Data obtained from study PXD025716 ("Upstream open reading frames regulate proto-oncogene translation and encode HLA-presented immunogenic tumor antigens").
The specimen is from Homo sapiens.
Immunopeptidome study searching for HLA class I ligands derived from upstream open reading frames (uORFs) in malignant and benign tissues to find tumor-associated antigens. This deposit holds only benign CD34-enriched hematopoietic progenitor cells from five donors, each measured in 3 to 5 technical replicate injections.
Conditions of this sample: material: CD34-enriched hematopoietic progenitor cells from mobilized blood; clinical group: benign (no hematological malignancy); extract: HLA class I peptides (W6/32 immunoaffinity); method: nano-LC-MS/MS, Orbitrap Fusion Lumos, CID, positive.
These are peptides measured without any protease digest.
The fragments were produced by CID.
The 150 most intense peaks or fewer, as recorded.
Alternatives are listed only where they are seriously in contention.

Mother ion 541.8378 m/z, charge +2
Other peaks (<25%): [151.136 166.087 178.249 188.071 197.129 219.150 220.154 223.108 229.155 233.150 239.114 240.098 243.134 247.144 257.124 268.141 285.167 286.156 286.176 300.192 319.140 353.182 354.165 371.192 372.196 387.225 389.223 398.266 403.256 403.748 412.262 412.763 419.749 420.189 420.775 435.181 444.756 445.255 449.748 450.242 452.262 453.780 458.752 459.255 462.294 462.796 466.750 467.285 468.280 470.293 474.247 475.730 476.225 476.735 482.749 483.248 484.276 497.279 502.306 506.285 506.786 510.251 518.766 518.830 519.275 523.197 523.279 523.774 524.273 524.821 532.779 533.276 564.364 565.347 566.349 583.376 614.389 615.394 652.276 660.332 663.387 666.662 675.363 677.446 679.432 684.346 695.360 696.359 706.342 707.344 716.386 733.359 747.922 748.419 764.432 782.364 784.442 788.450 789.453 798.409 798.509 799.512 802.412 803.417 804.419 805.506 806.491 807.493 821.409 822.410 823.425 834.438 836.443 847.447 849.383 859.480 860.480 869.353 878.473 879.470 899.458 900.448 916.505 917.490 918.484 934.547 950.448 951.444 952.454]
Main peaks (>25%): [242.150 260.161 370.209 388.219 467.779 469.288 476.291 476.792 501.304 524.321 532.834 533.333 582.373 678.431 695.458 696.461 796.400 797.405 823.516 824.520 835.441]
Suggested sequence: QRALLLQQL - near certain, 99%
Mods: none | Theoretical neutral mass: 1081.6608 Da | Bond coverage: 6 of 8 | Observed mass: 1081.661 Da | Order not fixed by the main ion series: Q1-R2, A3-L4
Fragment annotation: 242.150 y(2)-H2O; 243.134 y(2)-NH3; 257.124 internal QQ; 260.161 y(2); 268.141 b(2)-NH3; 285.167 b(2); 370.209 y(3)-H2O; 371.192 y(3)-NH3; 372.196 y(3)-NH3 13C; 388.219 y(3); 389.223 y(3) 13C; 403.256 b(7)-H2O 2+; 403.748 b(7)-NH3 2+; 412.262 b(7) 2+; 412.763 b(7) 2+ 13C; 452.262 b(4)-NH3; 467.285 b(8)-H2O 2+; 467.779 b(8)-NH3 2+; 468.280 b(8)-NH3 2+ 13C; 469.288 b(4); 470.293 b(4) 13C; 476.291 b(8) 2+; 476.792 b(8) 2+ 13C; 484.276 y(4)-NH3; 501.304 y(4); 502.306 y(4) 13C; 532.834 precursor-H2O 2+; 533.333 precursor-H2O 2+ 13C; 564.364 b(5)-H2O; 565.347 b(5)-NH3; 566.349 b(5)-NH3 13C; 582.373 b(5); 583.376 b(5) 13C; 614.389 y(5); 615.394 y(5) 13C; 677.446 b(6)-H2O; 678.431 b(6)-NH3; 679.432 b(6)-NH3 13C; 695.458 b(6); 696.461 b(6) 13C; 798.509 y(7); 799.512 y(7) 13C; 805.506 b(7)-H2O; 806.491 b(7)-NH3; 807.493 b(7)-NH3 13C; 823.516 b(7); 824.520 b(7) 13C; 934.547 b(8)-NH3